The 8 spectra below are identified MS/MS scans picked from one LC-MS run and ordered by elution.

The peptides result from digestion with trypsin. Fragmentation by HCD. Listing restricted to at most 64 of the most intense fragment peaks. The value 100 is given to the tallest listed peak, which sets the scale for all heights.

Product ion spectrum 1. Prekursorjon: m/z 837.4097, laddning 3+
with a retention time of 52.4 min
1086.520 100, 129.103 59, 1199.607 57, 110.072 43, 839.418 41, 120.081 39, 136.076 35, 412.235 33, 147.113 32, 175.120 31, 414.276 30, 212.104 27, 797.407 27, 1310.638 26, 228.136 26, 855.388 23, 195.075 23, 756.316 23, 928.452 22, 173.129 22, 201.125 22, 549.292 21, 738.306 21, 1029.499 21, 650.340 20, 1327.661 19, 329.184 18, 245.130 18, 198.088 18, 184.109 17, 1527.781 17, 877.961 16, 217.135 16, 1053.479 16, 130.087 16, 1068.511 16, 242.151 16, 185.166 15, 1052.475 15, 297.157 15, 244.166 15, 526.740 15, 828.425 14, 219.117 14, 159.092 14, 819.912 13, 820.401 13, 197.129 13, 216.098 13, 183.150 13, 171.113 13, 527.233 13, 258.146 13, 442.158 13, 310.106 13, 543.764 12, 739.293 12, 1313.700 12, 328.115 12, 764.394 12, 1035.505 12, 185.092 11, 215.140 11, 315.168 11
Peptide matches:
1) NPDDGGSIVQSLQIGTMFTHHQK, high, 99%
Assignments:
1086.520 100 "y9", 129.103 59 "y1-H2O", 1199.607 57 "y10", 110.072 43 "H immonium", 839.418 41 "unknown", 120.081 39 "F immonium", 136.076 35 "unknown", 412.235 33 "y3", 147.113 32 "y1", 175.120 31 "unknown", 414.276 30 "unknown", 212.104 27 "b2", 797.407 27 "y6", 1310.638 26 "y11-NH3", 228.136 26 "int(VQ)", 855.388 23 "b9", 195.075 23 "b2-NH3", 756.316 23 "b8", 928.452 22 "y7", 173.129 22 "int(SI-CO)", 201.125 22 "int(SI)", 549.292 21 "y4", 738.306 21 "b8-H2O", 1029.499 21 "y8", 650.340 20 "y5", 1327.661 19 "y11", 329.184 18 "int(QSL)", 245.130 18 "unknown", 198.088 18 "int(QS-H2O)", 184.109 17 "a2", 1527.781 17 "y13", 877.961 16 "y15²⁺", 217.135 16 "unknown", 1053.479 16 "b11-H2O 13C", 130.087 16 "y1-NH3", 1068.511 16 "y9-H2O", 242.151 16 "int(LQ)", 185.166 15 "unknown", 1052.475 15 "b11-H2O", 297.157 15 "int(VQS-H2O)", 244.166 15 "unknown", 526.740 15 "unknown", 828.425 14 "y14²⁺", 219.117 14 "unknown", 159.092 14 "unknown", 819.912 13 "y14-NH3²⁺", 820.401 13 "unknown", 197.129 13 "unknown", 216.098 13 "int(QS)", 183.150 13 "unknown", 171.113 13 "int(IG)", 527.233 13 "unknown", 258.146 13 "y2-NH3", 442.158 13 "b4", 310.106 13 "b3-NH3", 543.764 12 "y9²⁺", 739.293 12 "b8-NH3", 1313.700 12 "unknown", 328.115 12 "int(PDD)", 764.394 12 "y13²⁺", 1035.505 12 "unknown", 185.092 11 "unknown", 215.140 11 "unknown", 315.168 11 "int(VQS)"

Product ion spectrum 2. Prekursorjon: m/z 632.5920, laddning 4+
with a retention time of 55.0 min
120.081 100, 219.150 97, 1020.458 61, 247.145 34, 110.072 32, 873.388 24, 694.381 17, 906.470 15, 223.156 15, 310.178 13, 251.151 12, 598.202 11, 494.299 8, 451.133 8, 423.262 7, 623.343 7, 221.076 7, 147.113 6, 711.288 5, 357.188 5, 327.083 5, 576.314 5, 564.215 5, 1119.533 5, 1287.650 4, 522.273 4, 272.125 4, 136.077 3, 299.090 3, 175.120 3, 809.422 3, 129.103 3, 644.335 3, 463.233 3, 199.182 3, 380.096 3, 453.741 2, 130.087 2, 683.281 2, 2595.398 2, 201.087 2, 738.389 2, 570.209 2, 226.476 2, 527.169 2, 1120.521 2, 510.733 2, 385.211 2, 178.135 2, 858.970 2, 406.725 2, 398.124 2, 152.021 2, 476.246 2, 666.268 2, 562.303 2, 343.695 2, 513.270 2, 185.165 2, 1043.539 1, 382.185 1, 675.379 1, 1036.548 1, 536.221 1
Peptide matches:
1) HIPDLHVLITTPFHPAYVTAER, high, 99%
Assignments:
120.081 100 "F immonium", 219.150 97 "unknown", 1020.458 61 "unknown", 247.145 34 "unknown", 110.072 32 "H immonium", 873.388 24 "unknown", 694.381 17 "unknown", 906.470 15 "y8", 223.156 15 "a2", 310.178 13 "unknown", 251.151 12 "b2", 598.202 11 "unknown", 494.299 8 "unknown", 451.133 8 "unknown", 423.262 7 "unknown", 623.343 7 "unknown", 221.076 7 "unknown", 147.113 6 "unknown", 711.288 5 "unknown", 357.188 5 "b6²⁺", 327.083 5 "unknown", 576.314 5 "b5", 564.215 5 "unknown", 1119.533 5 "unknown", 1287.650 4 "y11", 522.273 4 "y9²⁺", 272.125 4 "unknown", 136.077 3 "Y immonium", 299.090 3 "unknown", 175.120 3 "y1", 809.422 3 "y7", 129.103 3 "unknown", 644.335 3 "y11²⁺", 463.233 3 "b4", 199.182 3 "unknown", 380.096 3 "unknown", 453.741 2 "y8²⁺", 130.087 2 "unknown", 683.281 2 "unknown", 2595.398 2 "unknown", 201.087 2 "unknown", 738.389 2 "y6", 570.209 2 "unknown", 226.476 2 "unknown", 527.169 2 "unknown", 1120.521 2 "unknown", 510.733 2 "unknown", 385.211 2 "unknown", 178.135 2 "unknown", 858.970 2 "unknown", 406.725 2 "b7²⁺", 398.124 2 "unknown", 152.021 2 "unknown", 476.246 2 "y4", 666.268 2 "unknown", 562.303 2 "int(PDLHV)", 343.695 2 "unknown", 513.270 2 "y9-H2O²⁺", 185.165 2 "unknown", 1043.539 1 "y9", 382.185 1 "unknown", 675.379 1 "unknown", 1036.548 1 "unknown", 536.221 1 "unknown"

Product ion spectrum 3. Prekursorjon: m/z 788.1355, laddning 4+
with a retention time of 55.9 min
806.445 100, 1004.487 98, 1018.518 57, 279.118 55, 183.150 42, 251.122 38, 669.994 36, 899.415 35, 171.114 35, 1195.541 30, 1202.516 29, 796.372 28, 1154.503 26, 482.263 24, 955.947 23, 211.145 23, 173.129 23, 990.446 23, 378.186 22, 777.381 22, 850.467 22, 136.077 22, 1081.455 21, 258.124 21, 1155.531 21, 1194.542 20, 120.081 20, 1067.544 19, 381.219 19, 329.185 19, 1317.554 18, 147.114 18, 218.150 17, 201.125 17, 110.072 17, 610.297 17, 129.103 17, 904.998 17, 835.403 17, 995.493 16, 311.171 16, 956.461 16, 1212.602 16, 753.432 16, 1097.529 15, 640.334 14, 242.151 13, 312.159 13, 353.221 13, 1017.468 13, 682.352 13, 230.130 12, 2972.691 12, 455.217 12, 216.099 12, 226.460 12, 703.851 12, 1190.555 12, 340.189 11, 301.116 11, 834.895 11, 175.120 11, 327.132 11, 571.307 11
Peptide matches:
1) LGASLESIANGEPLEDFGHGHPDPNLTYAK, high, 99%
Assignments:
806.445 100 "y7", 1004.487 98 "y18²⁺", 1018.518 57 "y9", 279.118 55 "unknown", 183.150 42 "int(PL-CO)", 251.122 38 "unknown", 669.994 36 "y18³⁺", 899.415 35 "y16²⁺", 171.114 35 "b2", 1195.541 30 "unknown", 1202.516 29 "unknown", 796.372 28 "unknown", 1154.503 26 "unknown", 482.263 24 "y4", 955.947 23 "y17²⁺", 211.145 23 "int(PL)", 173.129 23 "unknown", 990.446 23 "unknown", 378.186 22 "unknown", 777.381 22 "y14²⁺", 850.467 22 "unknown", 136.077 22 "Y immonium", 1081.455 21 "unknown", 258.124 21 "unknown", 1155.531 21 "unknown", 1194.542 20 "unknown", 120.081 20 "F immonium", 1067.544 19 "unknown", 381.219 19 "y3", 329.185 19 "b4", 1317.554 18 "unknown", 147.114 18 "y1", 218.150 17 "y2", 201.125 17 "y2-NH3", 110.072 17 "H immonium", 610.297 17 "unknown", 129.103 17 "y1-H2O", 904.998 17 "unknown", 835.403 17 "y15²⁺ 13C", 995.493 16 "y18-H2O²⁺", 311.171 16 "b4-H2O", 956.461 16 "unknown", 1212.602 16 "y11", 753.432 16 "unknown", 1097.529 15 "y20²⁺", 640.334 14 "b7-H2O", 242.151 13 "b3", 312.159 13 "unknown", 353.221 13 "unknown", 1017.468 13 "unknown", 682.352 13 "unknown", 230.130 12 "unknown", 2972.691 12 "unknown", 455.217 12 "int(PLED)", 216.099 12 "int(GAS)", 226.460 12 "unknown", 703.851 12 "y13²⁺", 1190.555 12 "unknown", 340.189 11 "int(EPL)", 301.116 11 "int(NGE)", 834.895 11 "y15²⁺", 175.120 11 "unknown", 327.132 11 "int(DPN)", 571.307 11 "b6"

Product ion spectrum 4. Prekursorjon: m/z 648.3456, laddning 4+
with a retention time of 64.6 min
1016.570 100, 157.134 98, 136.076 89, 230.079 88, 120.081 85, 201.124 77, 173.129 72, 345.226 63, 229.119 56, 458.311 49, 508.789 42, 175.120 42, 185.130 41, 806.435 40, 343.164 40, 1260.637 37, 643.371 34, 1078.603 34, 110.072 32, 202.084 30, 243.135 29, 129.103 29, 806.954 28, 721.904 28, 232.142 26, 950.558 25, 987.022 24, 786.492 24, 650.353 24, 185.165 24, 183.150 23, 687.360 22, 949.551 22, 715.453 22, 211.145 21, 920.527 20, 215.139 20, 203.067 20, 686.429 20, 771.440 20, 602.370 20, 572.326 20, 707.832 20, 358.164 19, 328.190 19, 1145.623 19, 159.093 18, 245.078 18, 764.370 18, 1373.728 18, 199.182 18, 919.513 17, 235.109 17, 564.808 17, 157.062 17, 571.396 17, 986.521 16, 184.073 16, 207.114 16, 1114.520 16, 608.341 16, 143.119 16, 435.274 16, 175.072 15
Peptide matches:
1) AITVFSPDGHLFQVEYALEAVRK, fairly high, 90%
Assignments:
1016.570 100 "unknown", 157.134 98 "a2", 136.076 89 "Y immonium", 230.079 88 "unknown", 120.081 85 "F immonium", 201.124 77 "unknown", 173.129 72 "unknown", 345.226 63 "unknown", 229.119 56 "unknown", 458.311 49 "unknown", 508.789 42 "unknown", 175.120 42 "unknown", 185.130 41 "b2", 806.435 40 "unknown", 343.164 40 "unknown", 1260.637 37 "unknown", 643.371 34 "unknown", 1078.603 34 "y9", 110.072 32 "H immonium", 202.084 30 "unknown", 243.135 29 "unknown", 129.103 29 "y1-H2O", 806.954 28 "unknown", 721.904 28 "unknown", 232.142 26 "unknown", 950.558 25 "y8 13C", 987.022 24 "y17²⁺ 13C", 786.492 24 "y7", 650.353 24 "unknown", 185.165 24 "unknown", 183.150 23 "unknown", 687.360 22 "unknown", 949.551 22 "y8", 715.453 22 "y6", 211.145 21 "unknown", 920.527 20 "unknown", 215.139 20 "unknown", 203.067 20 "unknown", 686.429 20 "unknown", 771.440 20 "unknown", 602.370 20 "y5", 572.326 20 "unknown", 707.832 20 "unknown", 358.164 19 "unknown", 328.190 19 "unknown", 1145.623 19 "unknown", 159.093 18 "unknown", 245.078 18 "unknown", 764.370 18 "unknown", 1373.728 18 "unknown", 199.182 18 "unknown", 919.513 17 "unknown", 235.109 17 "unknown", 564.808 17 "unknown", 157.062 17 "unknown", 571.396 17 "unknown", 986.521 16 "y17²⁺", 184.073 16 "unknown", 207.114 16 "unknown", 1114.520 16 "unknown", 608.341 16 "unknown", 143.119 16 "unknown", 435.274 16 "unknown", 175.072 15 "unknown"

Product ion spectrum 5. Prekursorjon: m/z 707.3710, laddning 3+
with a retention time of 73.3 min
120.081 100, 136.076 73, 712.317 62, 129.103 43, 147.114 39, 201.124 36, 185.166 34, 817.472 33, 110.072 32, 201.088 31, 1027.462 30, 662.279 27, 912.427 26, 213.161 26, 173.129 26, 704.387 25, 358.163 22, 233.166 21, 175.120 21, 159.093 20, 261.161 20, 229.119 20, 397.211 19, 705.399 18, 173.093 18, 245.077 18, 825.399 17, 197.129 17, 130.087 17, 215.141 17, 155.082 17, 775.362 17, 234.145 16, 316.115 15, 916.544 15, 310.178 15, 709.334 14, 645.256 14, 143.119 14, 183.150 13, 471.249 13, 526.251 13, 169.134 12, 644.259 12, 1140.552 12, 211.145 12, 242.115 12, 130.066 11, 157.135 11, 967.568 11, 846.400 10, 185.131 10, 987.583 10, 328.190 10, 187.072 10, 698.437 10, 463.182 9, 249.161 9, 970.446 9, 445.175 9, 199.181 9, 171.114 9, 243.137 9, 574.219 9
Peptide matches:
1) ATSLSTASIDDAAVIDELISK, fairly high, 90%
Assignments:
120.081 100 "unknown", 136.076 73 "unknown", 712.317 62 "unknown", 129.103 43 "y1-H2O", 147.114 39 "y1", 201.124 36 "unknown", 185.166 34 "unknown", 817.472 33 "y7", 110.072 32 "unknown", 201.088 31 "unknown", 1027.462 30 "unknown", 662.279 27 "unknown", 912.427 26 "unknown", 213.161 26 "unknown", 173.129 26 "unknown", 704.387 25 "y6", 358.163 22 "unknown", 233.166 21 "unknown", 175.120 21 "unknown", 159.093 20 "unknown", 261.161 20 "unknown", 229.119 20 "unknown", 397.211 19 "unknown", 705.399 18 "unknown", 173.093 18 "b2", 245.077 18 "unknown", 825.399 17 "unknown", 197.129 17 "unknown", 130.087 17 "y1-NH3", 215.141 17 "unknown", 155.082 17 "b2-H2O", 775.362 17 "unknown", 234.145 16 "y2", 316.115 15 "unknown", 916.544 15 "y8", 310.178 15 "unknown", 709.334 14 "unknown", 645.256 14 "unknown", 143.119 14 "unknown", 183.150 13 "unknown", 471.249 13 "unknown", 526.251 13 "unknown", 169.134 12 "unknown", 644.259 12 "unknown", 1140.552 12 "unknown", 211.145 12 "unknown", 242.115 12 "b3-H2O", 130.066 11 "unknown", 157.135 11 "unknown", 967.568 11 "unknown", 846.400 10 "unknown", 185.131 10 "unknown", 987.583 10 "y9", 328.190 10 "unknown", 187.072 10 "unknown", 698.437 10 "unknown", 463.182 9 "unknown", 249.161 9 "unknown", 970.446 9 "unknown", 445.175 9 "unknown", 199.181 9 "unknown", 171.114 9 "unknown", 243.137 9 "unknown", 574.219 9 "unknown"

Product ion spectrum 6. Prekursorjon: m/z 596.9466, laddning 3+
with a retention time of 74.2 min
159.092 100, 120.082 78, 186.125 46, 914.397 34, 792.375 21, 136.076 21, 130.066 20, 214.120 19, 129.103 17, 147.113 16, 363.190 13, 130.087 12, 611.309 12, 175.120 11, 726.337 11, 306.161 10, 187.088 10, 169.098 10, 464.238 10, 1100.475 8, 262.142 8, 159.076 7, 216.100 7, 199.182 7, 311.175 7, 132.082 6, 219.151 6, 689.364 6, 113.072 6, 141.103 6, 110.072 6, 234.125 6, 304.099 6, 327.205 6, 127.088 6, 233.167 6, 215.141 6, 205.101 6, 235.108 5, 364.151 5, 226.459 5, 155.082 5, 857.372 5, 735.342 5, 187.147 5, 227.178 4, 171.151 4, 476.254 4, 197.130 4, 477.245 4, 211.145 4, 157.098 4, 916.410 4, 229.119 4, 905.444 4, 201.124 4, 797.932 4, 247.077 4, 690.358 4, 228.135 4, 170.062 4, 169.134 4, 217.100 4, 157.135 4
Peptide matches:
1) NVLTNFWGMDFTTDK, high, 99%
Assignments:
159.092 100 "W immonium", 120.082 78 "F immonium", 186.125 46 "a2", 914.397 34 "y8", 792.375 21 "unknown", 136.076 21 "unknown", 130.066 20 "unknown", 214.120 19 "b2", 129.103 17 "y1-H2O", 147.113 16 "y1", 363.190 13 "y3", 130.087 12 "y1-NH3", 611.309 12 "y5", 175.120 11 "unknown", 726.337 11 "y6", 306.161 10 "y5²⁺", 187.088 10 "unknown", 169.098 10 "unknown", 464.238 10 "y4", 1100.475 8 "y9", 262.142 8 "y2", 159.076 7 "unknown", 216.100 7 "int(TN)", 199.182 7 "unknown", 311.175 7 "unknown", 132.082 6 "unknown", 219.151 6 "unknown", 689.364 6 "b6", 113.072 6 "unknown", 141.103 6 "unknown", 110.072 6 "unknown", 234.125 6 "unknown", 304.099 6 "int(GMD)", 327.205 6 "b3", 127.088 6 "unknown", 233.167 6 "unknown", 215.141 6 "int(LT)", 205.101 6 "unknown", 235.108 5 "unknown", 364.151 5 "int(DFT)", 226.459 5 "unknown", 155.082 5 "unknown", 857.372 5 "y7", 735.342 5 "unknown", 187.147 5 "int(LT-CO)", 227.178 4 "unknown", 171.151 4 "unknown", 476.254 4 "int(LTNF)", 197.130 4 "int(LT-H2O)", 477.245 4 "unknown", 211.145 4 "unknown", 157.098 4 "unknown", 916.410 4 "unknown", 229.119 4 "unknown", 905.444 4 "unknown", 201.124 4 "unknown", 797.932 4 "unknown", 247.077 4 "int(MD)", 690.358 4 "unknown", 228.135 4 "unknown", 170.062 4 "unknown", 169.134 4 "unknown", 217.100 4 "unknown", 157.135 4 "unknown"

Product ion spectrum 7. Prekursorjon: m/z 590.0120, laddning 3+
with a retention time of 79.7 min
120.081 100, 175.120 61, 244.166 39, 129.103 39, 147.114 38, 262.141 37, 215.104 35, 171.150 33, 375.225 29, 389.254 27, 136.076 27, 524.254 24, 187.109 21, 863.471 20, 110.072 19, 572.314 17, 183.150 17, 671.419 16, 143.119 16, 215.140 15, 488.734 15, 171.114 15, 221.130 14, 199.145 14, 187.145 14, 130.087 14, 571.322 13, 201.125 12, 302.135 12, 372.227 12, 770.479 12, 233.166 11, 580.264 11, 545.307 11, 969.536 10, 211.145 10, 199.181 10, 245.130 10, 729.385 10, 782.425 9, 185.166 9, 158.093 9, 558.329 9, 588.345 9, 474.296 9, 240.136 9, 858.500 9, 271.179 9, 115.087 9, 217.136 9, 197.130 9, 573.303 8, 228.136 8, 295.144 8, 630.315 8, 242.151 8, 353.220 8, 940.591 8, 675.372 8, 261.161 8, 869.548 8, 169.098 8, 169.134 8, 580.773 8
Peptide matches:
1) VVDGSSLAVAVVLNSIPK, fairly high, 95%
2) VVDGSSLAVAVVINSIPK, very low, 5%
Assignments for the leading candidate:
120.081 100 "unknown", 175.120 61 "unknown", 244.166 39 "y2", 129.103 39 "y1-H2O", 147.114 38 "y1", 262.141 37 "unknown", 215.104 35 "unknown", 171.150 33 "a2", 375.225 29 "unknown", 389.254 27 "unknown", 136.076 27 "unknown", 524.254 24 "unknown", 187.109 21 "unknown", 863.471 20 "unknown", 110.072 19 "unknown", 572.314 17 "unknown", 183.150 17 "unknown", 671.419 16 "y6", 143.119 16 "unknown", 215.140 15 "unknown", 488.734 15 "unknown", 171.114 15 "unknown", 221.130 14 "unknown", 199.145 14 "b2", 187.145 14 "unknown", 130.087 14 "y1-NH3", 571.322 13 "unknown", 201.125 12 "unknown", 302.135 12 "unknown", 372.227 12 "unknown", 770.479 12 "y7", 233.166 11 "unknown", 580.264 11 "unknown", 545.307 11 "unknown", 969.536 10 "unknown", 211.145 10 "unknown", 199.181 10 "unknown", 245.130 10 "unknown", 729.385 10 "b8", 782.425 9 "unknown", 185.166 9 "unknown", 158.093 9 "unknown", 558.329 9 "y5", 588.345 9 "unknown", 474.296 9 "unknown", 240.136 9 "unknown", 858.500 9 "unknown", 271.179 9 "unknown", 115.087 9 "unknown", 217.136 9 "unknown", 197.130 9 "unknown", 573.303 8 "unknown", 228.136 8 "unknown", 295.144 8 "unknown", 630.315 8 "unknown", 242.151 8 "unknown", 353.220 8 "unknown", 940.591 8 "y9", 675.372 8 "unknown", 261.161 8 "unknown", 869.548 8 "y8", 169.098 8 "unknown", 169.134 8 "unknown", 580.773 8 "unknown"

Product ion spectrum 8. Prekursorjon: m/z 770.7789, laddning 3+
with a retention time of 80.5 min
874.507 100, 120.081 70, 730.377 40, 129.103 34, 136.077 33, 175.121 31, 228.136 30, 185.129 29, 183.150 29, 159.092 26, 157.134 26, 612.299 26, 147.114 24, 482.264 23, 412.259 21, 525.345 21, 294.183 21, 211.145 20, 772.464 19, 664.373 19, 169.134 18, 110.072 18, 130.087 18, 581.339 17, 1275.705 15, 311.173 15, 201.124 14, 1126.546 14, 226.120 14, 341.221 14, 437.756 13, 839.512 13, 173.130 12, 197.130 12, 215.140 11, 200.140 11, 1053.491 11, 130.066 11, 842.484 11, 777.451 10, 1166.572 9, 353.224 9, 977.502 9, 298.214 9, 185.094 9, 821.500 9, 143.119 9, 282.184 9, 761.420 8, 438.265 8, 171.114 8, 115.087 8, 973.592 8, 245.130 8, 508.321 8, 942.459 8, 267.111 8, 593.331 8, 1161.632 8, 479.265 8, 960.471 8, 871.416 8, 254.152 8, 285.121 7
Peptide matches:
1) AIINIISNPVNSTVPIAAEVFK, fairly high, 90%
Assignments:
874.507 100 "y8", 120.081 70 "F immonium", 730.377 40 "unknown", 129.103 34 "y1-H2O", 136.077 33 "unknown", 175.121 31 "unknown", 228.136 30 "int(IN)", 185.129 29 "b2", 183.150 29 "int(PI-CO)", 159.092 26 "unknown", 157.134 26 "a2", 612.299 26 "unknown", 147.114 24 "y1", 482.264 23 "int(PIAAE)", 412.259 21 "b4", 525.345 21 "b5", 294.183 21 "y2", 211.145 20 "int(PI)", 772.464 19 "unknown", 664.373 19 "y6", 169.134 18 "unknown", 110.072 18 "unknown", 130.087 18 "y1-NH3", 581.339 17 "y11²⁺", 1275.705 15 "y12", 311.173 15 "int(NPV)", 201.124 14 "int(IS)", 1126.546 14 "unknown", 226.120 14 "unknown", 341.221 14 "int(IIN)", 437.756 13 "y8²⁺", 839.512 13 "b8", 173.130 12 "int(IS-CO)", 197.130 12 "y3²⁺", 215.140 11 "unknown", 200.140 11 "int(IN-CO)", 1053.491 11 "unknown", 130.066 11 "unknown", 842.484 11 "unknown", 777.451 10 "y7", 1166.572 9 "unknown", 353.224 9 "unknown", 977.502 9 "unknown", 298.214 9 "b3", 185.094 9 "unknown", 821.500 9 "b8-H2O", 143.119 9 "unknown", 282.184 9 "int(PIA)", 761.420 8 "unknown", 438.265 8 "unknown", 171.114 8 "unknown", 115.087 8 "unknown", 973.592 8 "unknown", 245.130 8 "unknown", 508.321 8 "b5-NH3", 942.459 8 "unknown", 267.111 8 "unknown", 593.331 8 "y5", 1161.632 8 "unknown", 479.265 8 "unknown", 960.471 8 "unknown", 871.416 8 "unknown", 254.152 8 "unknown", 285.121 7 "unknown"